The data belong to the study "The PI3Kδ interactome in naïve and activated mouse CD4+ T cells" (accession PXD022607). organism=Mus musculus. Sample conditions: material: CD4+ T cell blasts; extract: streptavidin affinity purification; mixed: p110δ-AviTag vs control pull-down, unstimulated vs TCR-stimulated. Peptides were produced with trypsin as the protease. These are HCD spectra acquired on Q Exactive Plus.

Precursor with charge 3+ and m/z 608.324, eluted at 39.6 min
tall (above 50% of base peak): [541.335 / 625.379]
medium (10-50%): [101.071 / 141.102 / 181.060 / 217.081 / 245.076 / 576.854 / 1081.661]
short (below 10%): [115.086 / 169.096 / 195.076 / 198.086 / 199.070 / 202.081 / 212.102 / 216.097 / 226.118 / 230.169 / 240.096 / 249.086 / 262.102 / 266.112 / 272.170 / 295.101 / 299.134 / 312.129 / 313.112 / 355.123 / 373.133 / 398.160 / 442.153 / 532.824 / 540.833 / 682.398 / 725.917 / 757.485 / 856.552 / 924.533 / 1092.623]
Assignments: 101.07 is Q immonium, 141.10 is internal-PA-CO, 169.10 is internal-PA, 198.09 is internal-QS-H2O, 202.08 is internal-SN, 212.10 is internal-NP, 216.10 is internal-QS, 217.08 is a2, 226.12 is internal-PQ, 230.17 is cleaved tag, 245.08 is b2, 272.17 is y2, 299.13 is internal-SNP, 355.12 is b3-H2O, 373.13 is b3, 442.15 is b4-H2O, 532.82 is y7-NH3++, 541.34 is y7++, 576.85 is y8++, 625.38 is y9++, 682.40 is y10++, 725.92 is y11++, 757.49 is y4, 856.55 is y5, 1081.66 is y7
Ranking: {"DEQSNPAPQVQK(tmt)PR": "confident, 99%"}
Order taken from the database: D1-E2, P8-Q9, Q11-K12, P13-R14